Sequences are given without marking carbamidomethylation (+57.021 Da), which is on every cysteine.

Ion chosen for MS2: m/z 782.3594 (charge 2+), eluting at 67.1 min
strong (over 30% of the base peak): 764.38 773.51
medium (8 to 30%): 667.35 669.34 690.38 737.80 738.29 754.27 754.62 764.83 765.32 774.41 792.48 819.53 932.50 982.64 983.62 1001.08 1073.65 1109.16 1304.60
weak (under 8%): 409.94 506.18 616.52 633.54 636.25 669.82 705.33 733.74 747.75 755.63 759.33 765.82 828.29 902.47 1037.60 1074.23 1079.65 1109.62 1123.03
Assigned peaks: 1304.60 [b12 or y12]
Best candidate: MQDEGTEEEALALK
Confidence: 60%

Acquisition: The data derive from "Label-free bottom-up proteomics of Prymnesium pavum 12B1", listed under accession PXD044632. The sample analysed here came from Prymnesium parvum. Sample details: strain: 12B1; material: lyophilized cell pellet; extract: tryptic peptides (urea/SDS lysate). Protein cleavage by trypsin. For these measurements the instrument was Orbitrap Fusion and fragmentation was done by CID. Expect fragment mass errors of up to 0.5 m/z.